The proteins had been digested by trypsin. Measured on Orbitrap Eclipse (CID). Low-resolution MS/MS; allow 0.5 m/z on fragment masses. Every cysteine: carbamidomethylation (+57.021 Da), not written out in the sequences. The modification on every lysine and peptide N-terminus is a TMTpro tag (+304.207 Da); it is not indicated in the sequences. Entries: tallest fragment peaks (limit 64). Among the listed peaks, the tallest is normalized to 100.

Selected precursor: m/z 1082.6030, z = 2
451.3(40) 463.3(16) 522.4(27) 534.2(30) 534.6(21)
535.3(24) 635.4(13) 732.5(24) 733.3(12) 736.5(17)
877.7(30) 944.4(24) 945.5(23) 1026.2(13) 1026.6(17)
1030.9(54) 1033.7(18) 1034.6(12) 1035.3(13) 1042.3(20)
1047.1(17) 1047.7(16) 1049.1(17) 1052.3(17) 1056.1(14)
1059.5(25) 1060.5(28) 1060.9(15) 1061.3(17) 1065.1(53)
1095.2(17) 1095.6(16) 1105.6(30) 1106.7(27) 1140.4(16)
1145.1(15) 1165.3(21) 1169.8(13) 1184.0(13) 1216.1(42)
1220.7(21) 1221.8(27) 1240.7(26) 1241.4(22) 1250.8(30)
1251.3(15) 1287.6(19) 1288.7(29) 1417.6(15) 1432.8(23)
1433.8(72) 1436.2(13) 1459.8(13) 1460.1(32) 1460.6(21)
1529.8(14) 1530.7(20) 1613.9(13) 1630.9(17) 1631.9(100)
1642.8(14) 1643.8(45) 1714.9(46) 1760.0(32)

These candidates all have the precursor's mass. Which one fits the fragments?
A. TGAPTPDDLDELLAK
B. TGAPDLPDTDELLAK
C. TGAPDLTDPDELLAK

A (TGAPTPDDLDELLAK). b and y ions matched in the spectrum: 16 for A, 10 for B and 10 for C.

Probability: 99%
Peak labels: {"451.3": "y1", "463.3": "b2", "522.4": "y2", "534.2": "b3", "635.4": "y3", "732.5": "b5", "733.3": "b5 M+1", "877.7": "y5", "944.4": "b7", "1059.5": "b8", "1105.6": "y7", "1220.7": "y8", "1287.6": "b10", "1432.8": "y10", "1529.8": "b12", "1630.9": "y12", "1642.8": "b13"}